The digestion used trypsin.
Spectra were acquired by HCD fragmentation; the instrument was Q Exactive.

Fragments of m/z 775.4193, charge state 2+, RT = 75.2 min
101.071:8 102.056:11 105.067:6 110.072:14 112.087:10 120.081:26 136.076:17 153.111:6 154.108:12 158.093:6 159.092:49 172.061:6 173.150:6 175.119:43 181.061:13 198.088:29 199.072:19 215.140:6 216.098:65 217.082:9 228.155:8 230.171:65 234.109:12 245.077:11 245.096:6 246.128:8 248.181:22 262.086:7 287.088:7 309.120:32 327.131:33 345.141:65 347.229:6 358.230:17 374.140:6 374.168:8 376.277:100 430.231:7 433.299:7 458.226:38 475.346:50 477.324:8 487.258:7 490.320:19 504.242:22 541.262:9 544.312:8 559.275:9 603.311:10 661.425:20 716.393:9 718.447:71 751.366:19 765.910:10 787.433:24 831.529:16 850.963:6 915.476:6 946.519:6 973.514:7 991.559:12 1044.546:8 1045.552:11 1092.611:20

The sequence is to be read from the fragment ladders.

Taking the precursor at m/z 775.4193 with its charge of 2+, we get a neutral mass of 1548.824 Da.

The y ladder begins at 19.018 (water plus a proton) and is read from the C-terminus:
y1 376.277: +357.259 = K(+229.16)
y2 475.346: +99.069 = V
y3 661.425: +186.079 = W
y4 718.447: +57.022 = G
y5 831.529: +113.082 = L/I
y6 991.559: +160.030 = C(+57.02)
y7 1092.611: +101.052 = T
Between the last y ion and the whole peptide (MH+): 457.22 = residues left unassigned

b series | from N-terminus | start H+ (1.007):
b2 217.082: +216.075 = tentatively D + T, or E + S, order unknown
b3 345.141: +128.059 = Q
b4 458.226: +113.085 = L/I
b5 559.275: +101.049 = T

So far the sequence reads [216.075]QLTC(+57.02)LGWVK(+229.16), with masses in place of the unread parts. L = Leu or Ile.

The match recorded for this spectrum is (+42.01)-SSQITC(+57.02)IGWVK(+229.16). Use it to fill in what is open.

216.075 = (+42.01)-SS (calculated 216.075)
Its calculated mass is 1548.817 Da, and the precursor gives 1548.824.

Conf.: almost certain
Peaks accounted for: 376.277 = y1 | 475.346 = y2 | 661.425 = y3 | 718.447 = y4 | 831.529 = y5 | 991.559 = y6 | 1092.611 = y7 | 217.082 = b2 | 345.141 = b3 | 458.226 = b4 | 559.275 = b5 | 199.072 = b2-H2O | 327.131 = b3-H2O | 541.262 = b5-H2O | 102.056 = a1 | 430.231 = a4 | 198.088 = internal-SQ-H2O | 215.140 = internal-IT | 216.098 = internal-SQ | 262.086 = internal-TC(+57.02) | 101.071 = imm Q | 159.092 = imm W | 230.171 = cleaved tag